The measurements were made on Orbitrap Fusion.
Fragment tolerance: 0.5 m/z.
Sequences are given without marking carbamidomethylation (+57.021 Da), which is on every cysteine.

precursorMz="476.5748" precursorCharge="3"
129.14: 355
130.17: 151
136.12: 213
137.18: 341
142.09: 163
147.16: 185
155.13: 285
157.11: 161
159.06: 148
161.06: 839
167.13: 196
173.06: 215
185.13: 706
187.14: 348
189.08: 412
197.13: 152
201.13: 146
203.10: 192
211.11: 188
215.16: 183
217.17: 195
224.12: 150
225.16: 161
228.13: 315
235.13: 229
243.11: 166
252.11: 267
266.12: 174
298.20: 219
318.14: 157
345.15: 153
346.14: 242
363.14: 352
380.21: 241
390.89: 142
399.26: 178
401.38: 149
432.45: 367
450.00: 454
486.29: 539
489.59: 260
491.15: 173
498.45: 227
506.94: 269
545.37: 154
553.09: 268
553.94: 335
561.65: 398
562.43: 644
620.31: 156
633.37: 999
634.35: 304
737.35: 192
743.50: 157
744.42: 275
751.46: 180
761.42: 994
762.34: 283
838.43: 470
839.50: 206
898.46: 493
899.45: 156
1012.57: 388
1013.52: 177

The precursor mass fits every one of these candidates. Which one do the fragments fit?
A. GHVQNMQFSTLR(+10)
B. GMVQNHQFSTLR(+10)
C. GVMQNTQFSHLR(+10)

GMVQNHQFSTLR(+10), option B.

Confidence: 99%
Matched peaks: 161.06 (a2), 167.13 (y1-H2O), 185.13 (y1), 189.08 (b2), 298.20 (y2), 399.26 (y3), 450.00 (y7++), 486.29 (y4), 506.94 (y8++), 620.31 (y10++), 633.37 (y5), 634.35 (y5 isotope), 744.42 (y6-NH3), 761.42 (y6), 762.34 (y6 isotope), 898.46 (y7), 899.45 (y7 isotope), 1012.57 (y8), 1013.52 (y8 isotope)